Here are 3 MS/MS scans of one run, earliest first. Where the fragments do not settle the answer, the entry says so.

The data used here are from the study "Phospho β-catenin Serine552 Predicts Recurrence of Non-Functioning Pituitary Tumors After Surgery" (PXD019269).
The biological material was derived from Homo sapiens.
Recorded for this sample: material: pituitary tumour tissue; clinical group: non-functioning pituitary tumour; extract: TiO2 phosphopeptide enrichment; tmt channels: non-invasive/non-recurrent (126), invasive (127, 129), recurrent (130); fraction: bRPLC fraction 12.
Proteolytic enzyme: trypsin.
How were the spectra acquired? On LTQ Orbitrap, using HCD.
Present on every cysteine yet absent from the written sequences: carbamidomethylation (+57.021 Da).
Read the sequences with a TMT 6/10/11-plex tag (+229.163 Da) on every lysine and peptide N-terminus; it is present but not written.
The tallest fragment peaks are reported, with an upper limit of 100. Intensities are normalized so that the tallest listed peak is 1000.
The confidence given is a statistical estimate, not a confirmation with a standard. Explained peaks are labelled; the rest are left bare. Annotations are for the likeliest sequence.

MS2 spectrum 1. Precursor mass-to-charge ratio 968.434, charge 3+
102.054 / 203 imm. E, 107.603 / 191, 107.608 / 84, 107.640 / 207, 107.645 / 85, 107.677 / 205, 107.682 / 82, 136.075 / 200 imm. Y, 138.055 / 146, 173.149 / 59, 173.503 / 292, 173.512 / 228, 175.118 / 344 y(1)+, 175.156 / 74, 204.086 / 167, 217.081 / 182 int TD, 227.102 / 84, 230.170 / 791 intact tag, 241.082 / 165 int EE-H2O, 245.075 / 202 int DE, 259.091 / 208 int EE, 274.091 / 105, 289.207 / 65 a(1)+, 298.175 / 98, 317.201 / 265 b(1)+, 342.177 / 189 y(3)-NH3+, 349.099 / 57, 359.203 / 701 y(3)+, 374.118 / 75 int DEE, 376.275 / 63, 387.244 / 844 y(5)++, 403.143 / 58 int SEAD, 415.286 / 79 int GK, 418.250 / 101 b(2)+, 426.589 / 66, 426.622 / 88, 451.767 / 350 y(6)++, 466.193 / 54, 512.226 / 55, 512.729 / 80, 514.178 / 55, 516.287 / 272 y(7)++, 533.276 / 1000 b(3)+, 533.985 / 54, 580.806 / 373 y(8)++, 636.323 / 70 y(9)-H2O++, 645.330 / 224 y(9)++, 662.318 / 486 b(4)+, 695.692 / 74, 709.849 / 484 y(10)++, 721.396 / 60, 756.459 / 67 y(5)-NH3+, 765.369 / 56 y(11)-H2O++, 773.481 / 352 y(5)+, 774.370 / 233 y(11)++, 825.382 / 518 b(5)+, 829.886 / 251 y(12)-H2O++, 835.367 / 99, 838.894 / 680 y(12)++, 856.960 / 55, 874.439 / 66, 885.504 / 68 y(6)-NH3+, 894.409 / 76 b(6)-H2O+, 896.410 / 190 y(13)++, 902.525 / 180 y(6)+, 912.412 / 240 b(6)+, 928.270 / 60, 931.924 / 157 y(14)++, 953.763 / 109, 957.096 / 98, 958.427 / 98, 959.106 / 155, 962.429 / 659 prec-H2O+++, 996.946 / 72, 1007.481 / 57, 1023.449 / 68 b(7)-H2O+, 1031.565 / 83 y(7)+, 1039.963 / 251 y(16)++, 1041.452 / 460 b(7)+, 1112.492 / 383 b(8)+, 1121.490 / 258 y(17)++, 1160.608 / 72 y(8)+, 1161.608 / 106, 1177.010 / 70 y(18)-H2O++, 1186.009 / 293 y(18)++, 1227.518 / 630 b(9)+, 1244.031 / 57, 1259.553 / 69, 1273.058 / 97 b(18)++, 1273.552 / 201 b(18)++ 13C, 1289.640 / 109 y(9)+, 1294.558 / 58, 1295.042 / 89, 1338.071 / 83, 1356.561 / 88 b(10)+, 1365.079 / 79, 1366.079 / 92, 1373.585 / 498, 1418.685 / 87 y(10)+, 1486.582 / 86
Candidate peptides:
#1 STDEYSEADEEEEEEEGKPSR	99%
Matched intensity: 75%
Backbone bonds with an ion: 18 of 20
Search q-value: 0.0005
Species: Homo sapiens

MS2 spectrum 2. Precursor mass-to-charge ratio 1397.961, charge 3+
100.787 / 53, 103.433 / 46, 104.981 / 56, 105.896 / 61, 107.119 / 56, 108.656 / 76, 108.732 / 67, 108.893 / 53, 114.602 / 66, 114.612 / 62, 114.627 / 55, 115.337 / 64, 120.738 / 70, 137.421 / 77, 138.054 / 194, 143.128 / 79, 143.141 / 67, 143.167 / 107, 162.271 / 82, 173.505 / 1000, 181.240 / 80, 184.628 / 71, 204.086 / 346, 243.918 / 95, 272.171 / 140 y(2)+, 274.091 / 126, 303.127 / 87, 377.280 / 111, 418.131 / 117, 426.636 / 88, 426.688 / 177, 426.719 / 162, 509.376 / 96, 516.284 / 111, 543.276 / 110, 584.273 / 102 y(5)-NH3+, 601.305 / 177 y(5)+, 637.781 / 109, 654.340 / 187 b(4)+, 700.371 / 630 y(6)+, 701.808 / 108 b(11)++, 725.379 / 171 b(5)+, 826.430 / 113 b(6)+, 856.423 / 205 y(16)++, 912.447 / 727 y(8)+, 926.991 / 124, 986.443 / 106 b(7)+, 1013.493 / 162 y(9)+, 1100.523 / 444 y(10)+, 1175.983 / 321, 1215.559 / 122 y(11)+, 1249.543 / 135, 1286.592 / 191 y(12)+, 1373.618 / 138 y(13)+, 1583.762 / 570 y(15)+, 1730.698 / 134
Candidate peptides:
#1 EGTHATCASEEGGTESSESGSSLQPLSADSTPDVNQSPR	90%
Matched intensity: 46%
Backbone bonds with an ion: 16 of 38
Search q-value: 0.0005
Species: Homo sapiens

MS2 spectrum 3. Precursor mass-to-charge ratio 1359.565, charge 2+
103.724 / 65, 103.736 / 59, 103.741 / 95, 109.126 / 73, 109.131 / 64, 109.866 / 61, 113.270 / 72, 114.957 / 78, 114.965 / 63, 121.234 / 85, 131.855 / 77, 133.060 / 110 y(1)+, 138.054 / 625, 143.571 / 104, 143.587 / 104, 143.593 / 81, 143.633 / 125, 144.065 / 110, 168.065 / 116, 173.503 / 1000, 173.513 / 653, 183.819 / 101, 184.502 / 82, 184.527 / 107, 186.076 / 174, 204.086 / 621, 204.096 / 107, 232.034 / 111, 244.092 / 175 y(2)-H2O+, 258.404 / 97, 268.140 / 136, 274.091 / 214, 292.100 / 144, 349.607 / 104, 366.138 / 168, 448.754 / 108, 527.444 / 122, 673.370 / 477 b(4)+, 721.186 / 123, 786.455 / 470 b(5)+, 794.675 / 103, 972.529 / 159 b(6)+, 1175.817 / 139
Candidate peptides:
#1 DNLTLWTS(+79.97)DTQGDEAEAGEGGEN	25%
#2 DNLTLWT(+79.97)SDTQGDEAEAGEGGEN	15%
#3 DNLTLWTSDT(+79.97)QGDEAEAGEGGEN	15%